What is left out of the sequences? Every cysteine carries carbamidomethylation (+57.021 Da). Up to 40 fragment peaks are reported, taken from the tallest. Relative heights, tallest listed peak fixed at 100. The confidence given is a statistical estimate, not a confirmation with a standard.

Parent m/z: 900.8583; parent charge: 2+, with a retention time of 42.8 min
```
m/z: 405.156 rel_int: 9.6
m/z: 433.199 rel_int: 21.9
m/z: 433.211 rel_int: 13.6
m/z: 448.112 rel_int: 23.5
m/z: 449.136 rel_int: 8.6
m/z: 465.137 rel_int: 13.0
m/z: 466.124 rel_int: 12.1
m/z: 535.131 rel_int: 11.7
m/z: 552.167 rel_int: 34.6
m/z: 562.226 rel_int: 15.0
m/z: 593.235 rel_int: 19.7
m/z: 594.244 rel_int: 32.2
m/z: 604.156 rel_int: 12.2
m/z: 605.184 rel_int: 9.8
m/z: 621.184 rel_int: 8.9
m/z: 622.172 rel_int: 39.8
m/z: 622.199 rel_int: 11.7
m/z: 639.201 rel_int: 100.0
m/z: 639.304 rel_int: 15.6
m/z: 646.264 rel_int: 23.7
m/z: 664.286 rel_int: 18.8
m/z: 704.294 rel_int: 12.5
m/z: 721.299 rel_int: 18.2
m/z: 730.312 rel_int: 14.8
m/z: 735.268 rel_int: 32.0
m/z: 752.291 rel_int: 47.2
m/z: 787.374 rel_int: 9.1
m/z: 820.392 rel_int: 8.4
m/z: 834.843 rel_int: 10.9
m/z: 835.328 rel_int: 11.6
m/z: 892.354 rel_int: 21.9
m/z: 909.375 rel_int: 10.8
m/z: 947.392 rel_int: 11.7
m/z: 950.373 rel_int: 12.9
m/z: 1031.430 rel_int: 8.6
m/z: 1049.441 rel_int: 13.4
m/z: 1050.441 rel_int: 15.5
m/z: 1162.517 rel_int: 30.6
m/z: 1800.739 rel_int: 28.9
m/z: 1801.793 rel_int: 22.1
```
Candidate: TSMICAGGDGVISSCNGD
Conf.: confident, 99%
PTMs: only the fixed ones; Error: -5.8 ppm; Intensity explained: 62%; Cleavages seen: 9 of 17; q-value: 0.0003; Precursor neutral mass: 1799.702 Da; Specificity: one end was not made by the enzyme; Order not shown by the fragments: T1-I4, G8-G10, C15-D18
Matched peaks:
465.14  y4+
552.17  y5+ +S
639.20  y6+ +S
752.29  y7+ +I
433.21  b4+
593.24  b5+ +C
664.29  b6+ +A
721.30  b7+ +G
950.37  b10+ +GDG
1049.44  b11+ +V
1162.52  b12+ +I
448.11  y4-NH3+
621.18  y6-H2O+
622.17  y6-NH3+
735.27  y7-NH3+
646.26  b6-H2O+
1031.43  b11-H2O+
892.35  prec-NH3++
1050.44  b11+ isotope

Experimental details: Proteolysis: trypsin.